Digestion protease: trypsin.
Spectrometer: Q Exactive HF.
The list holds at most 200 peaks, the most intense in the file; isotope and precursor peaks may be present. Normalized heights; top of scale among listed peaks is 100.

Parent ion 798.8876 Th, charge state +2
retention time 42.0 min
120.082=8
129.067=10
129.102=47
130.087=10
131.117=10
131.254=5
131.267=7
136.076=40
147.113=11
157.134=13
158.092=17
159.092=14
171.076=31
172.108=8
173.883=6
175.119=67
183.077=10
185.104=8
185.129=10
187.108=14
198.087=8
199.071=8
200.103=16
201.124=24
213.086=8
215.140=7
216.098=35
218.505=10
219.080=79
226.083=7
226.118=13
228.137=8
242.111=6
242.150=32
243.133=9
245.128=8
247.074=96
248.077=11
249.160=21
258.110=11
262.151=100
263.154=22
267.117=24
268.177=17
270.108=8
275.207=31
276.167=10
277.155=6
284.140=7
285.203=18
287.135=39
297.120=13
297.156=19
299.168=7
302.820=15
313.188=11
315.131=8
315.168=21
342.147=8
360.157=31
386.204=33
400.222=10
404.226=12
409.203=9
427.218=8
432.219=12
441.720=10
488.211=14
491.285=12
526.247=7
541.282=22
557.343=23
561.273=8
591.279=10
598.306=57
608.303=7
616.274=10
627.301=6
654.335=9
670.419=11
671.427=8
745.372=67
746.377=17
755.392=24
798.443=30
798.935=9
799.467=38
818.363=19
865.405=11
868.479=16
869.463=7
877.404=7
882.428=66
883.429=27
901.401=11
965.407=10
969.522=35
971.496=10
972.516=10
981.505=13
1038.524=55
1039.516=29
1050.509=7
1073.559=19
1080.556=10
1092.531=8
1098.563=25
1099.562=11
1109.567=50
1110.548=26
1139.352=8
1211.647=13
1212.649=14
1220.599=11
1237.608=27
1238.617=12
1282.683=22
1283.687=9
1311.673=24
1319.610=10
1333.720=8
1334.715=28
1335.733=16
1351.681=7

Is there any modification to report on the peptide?
The answer is no.

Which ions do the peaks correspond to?
175.12 y1 +R; 276.17 y2 +T; 404.23 y3 +Q; 541.28 y4 +H; 598.31 y5 +G; 745.37 y6 +F; 882.43 y7 +H; 441.72 y7²⁺; 981.51 y8 +V; 1038.52 y9 +G; 1109.57 y10 +A; 1237.61 y11 +Q; 247.07 b2 +DM; 360.16 b3 +L; 488.21 b4 +Q; 616.27 b6 +AG; 158.09 y1-NH3; 865.41 y7-NH3; 1092.53 y10-NH3; 1220.60 y11-NH3; 342.15 b3-H2O; 219.08 a2; 313.19 internal LQA; 120.08 F immonium; 248.08 b2 M+1; 746.38 y6 M+1; 883.43 y7 M+1; 1238.62 y11 M+1

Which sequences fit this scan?
DMLQAGVHFGHQTR (near certain)

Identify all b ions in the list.
b2, b3, b4 and b6.

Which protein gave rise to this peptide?
Small ribosomal subunit protein uS2 (rpsB, B4F2D3, Proteus mirabilis), residues 8 to 21.

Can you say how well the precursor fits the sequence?
The deviation from the calculated m/z of 798.8886 is -1.3 ppm.